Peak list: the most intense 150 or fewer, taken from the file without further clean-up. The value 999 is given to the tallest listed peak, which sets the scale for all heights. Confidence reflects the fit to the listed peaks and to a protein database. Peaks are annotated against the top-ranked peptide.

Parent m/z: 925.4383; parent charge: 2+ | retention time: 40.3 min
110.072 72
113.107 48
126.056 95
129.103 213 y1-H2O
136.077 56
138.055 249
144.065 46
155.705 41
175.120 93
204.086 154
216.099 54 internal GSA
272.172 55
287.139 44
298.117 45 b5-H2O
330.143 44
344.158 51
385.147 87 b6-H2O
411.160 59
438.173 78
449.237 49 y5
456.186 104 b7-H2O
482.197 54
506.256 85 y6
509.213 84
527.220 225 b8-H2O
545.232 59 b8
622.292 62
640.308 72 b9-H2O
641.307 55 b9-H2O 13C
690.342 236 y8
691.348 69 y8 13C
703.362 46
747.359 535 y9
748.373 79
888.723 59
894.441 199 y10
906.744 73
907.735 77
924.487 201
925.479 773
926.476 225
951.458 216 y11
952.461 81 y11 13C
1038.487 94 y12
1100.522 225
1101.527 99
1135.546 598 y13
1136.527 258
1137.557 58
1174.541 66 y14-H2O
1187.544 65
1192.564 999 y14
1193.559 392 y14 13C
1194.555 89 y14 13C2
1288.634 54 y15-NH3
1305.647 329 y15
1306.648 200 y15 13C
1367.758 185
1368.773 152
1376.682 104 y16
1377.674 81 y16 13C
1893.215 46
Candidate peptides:
1. GSGGGSAALGPSGFGPSGGSGTK | 99%
Molecular formula: C76H120N24O30
Error: +1.0 ppm
Backbone bonds with an ion: 11 of 22
Organism: Homo sapiens
Observed mass: 1848.862 Da
Residues the ladder does not order: G1-A7, P16-S17, G19-K23

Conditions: The sample comes from Homo sapiens. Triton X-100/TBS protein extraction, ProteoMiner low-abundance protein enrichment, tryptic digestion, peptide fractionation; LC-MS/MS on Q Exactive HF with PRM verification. Experimental condition: material: kidney tissue; method: LC-MS/MS, Q Exactive HF. Fragmentation type: HCD.